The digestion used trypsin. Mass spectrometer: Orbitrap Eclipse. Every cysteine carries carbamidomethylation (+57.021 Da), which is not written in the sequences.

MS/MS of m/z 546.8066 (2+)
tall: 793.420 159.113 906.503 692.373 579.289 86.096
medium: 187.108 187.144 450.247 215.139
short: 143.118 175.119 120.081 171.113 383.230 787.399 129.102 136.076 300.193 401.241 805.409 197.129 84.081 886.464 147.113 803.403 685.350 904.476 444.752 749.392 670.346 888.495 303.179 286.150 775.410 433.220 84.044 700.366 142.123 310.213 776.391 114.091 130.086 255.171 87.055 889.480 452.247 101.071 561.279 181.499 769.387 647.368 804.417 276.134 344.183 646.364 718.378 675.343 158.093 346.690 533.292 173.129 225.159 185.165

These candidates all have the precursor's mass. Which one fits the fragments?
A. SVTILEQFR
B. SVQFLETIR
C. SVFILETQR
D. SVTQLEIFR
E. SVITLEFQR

SVITLEFQR, candidate E. The matched b and y ions number 8 for A, 4 for B, 5 for C, 3 for D and 11 for E.

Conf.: very high, 99%
Fragment annotation:
| m/z | ion |
|---|---|
| 175.119 | y1 +R |
| 303.179 | y2 +Q |
| 450.247 | y3 +F |
| 579.289 | y4 +E |
| 692.373 | y5 +L |
| 346.690 | y5 2+ |
| 793.420 | y6 +T |
| 906.503 | y7 +I |
| 187.108 | b2 +SV |
| 300.193 | b3 +I |
| 401.241 | b4 +T |
| 158.093 | y1-NH3 |
| 286.150 | y2-NH3 |
| 433.220 | y3-NH3 |
| 561.279 | y4-H2O |
| 675.343 | y5-NH3 |
| 775.410 | y6-H2O |
| 776.391 | y6-NH3 |
| 888.495 | y7-H2O |
| 889.480 | y7-NH3 |
| 444.752 | y7-H2O 2+ |
| 383.230 | b4-H2O |
| 159.113 | a2 |
| 187.144 | int(IT-CO) |
| 197.129 | int(IT-H2O) |
| 215.139 | int(IT) |
| 276.134 | int(FQ) |
| 344.183 | int(TLE) |
| 84.044 | immonium E-H2O |
| 86.096 | immonium L/I |
| 101.071 | immonium Q |
| 120.081 | immonium F |